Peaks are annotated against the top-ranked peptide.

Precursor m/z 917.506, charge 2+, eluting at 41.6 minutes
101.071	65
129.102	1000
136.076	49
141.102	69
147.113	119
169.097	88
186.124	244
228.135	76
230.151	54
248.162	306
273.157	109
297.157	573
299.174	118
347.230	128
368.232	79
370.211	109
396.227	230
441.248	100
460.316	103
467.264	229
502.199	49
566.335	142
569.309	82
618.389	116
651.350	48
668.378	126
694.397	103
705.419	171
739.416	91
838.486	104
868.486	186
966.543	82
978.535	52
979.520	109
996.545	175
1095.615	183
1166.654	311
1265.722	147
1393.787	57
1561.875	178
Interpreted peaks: 147.113: y1, 248.162: y2, 347.230: y3, 460.316: y4, 618.389: y6, 705.419: y7, 868.486: y8, 996.545: y9, 1095.615: y10, 1166.654: y11, 1265.722: y12, 1393.787: y13, 1561.875: y15, 273.157: b3, 370.211: b4, 441.248: b5, 569.309: b6, 668.378: b7, 739.416: b8, 838.486: b9, 966.543: b10, 129.102: y1-H2O, 230.151: y2-H2O, 978.535: y9-H2O, 979.520: y9-NH3, 651.350: b7-NH3, 141.102: internal PA-CO, 169.097: internal PA, 186.124: internal GK, 228.135: internal QV, 297.157: internal PAQ, 299.174: internal AQV, 396.227: internal PAQV, 467.264: internal PAQVA, 566.335: internal PAQVAV, 101.071: immonium Q, 136.076: immonium Y
Candidate sequences:
- SGKPAQVAVQYSGTLVTK: confident
Intensity explained: 96% | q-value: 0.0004 | Residues whose order the peaks leave open: S1-K3, G13-T14

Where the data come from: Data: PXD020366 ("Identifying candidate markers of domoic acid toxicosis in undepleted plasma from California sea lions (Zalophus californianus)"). Sample from Zalophus californianus. Peptides were produced with trypsin as the protease. Analysis was carried out on Orbitrap Fusion Lumos.